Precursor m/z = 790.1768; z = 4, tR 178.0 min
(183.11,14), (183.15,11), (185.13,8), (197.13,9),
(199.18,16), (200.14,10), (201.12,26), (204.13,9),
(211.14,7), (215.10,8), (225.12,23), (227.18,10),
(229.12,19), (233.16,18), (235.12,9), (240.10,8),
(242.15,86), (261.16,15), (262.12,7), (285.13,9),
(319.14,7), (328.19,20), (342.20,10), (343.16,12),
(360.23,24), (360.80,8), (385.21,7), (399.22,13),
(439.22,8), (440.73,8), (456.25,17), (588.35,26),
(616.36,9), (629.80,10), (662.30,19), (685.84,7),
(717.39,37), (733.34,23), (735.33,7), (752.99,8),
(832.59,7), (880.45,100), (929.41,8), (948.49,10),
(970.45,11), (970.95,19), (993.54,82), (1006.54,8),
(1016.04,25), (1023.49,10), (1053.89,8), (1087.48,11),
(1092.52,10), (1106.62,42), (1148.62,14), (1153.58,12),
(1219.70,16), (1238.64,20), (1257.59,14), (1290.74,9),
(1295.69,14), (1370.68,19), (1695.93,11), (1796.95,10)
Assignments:
y3 +GKR 360.23
y5 +VE 588.35
y6 +E 717.39
y7 +Y 880.45
y7++ 440.73
y8 +L 993.54
y9 +I 1106.62
y10 +L 1219.70
y11 +A 1290.74
y16 1796.95
y18++ +PH 1016.04
y23++ 1238.64
b2 +LQ 242.15
b4 +VD 456.25
b2-NH3 225.12
b4-NH3 439.22
int LS-H2O 183.11
int AL 185.13
int IL-CO 199.18
int LS 201.12
int VD 215.10
int IL 227.18
int DI 229.12
int PH 235.12
int VDI 328.19
int DIL 342.20
int QVD 343.16
int DILG 399.22
Leading candidate: LQVDILGLSTSPHTNGAYALILYEVEGKR
Reliability: 99%
Chemical formula: C142H229N37O44 | Precursor mass error: -1.2 ppm | Protein match: BFN domain-containing protein (CT0265, Q8KFQ7) | Residues: 4-32 | Organism: Chlorobaculum tepidum | Precursor neutral mass: 3156.678 Da | Residues whose order the peaks leave open: L1-Q2, V3-D4, G7-S11, P12-H13, T14-Y18, V25-E26, G27-R29

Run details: The material is from Chlorobaculum tepidum TLS. Sample conditions: material: whole cell lysate; time: 40 hours post incubation. enzyme=trypsin. Acquired with HCD fragmentation.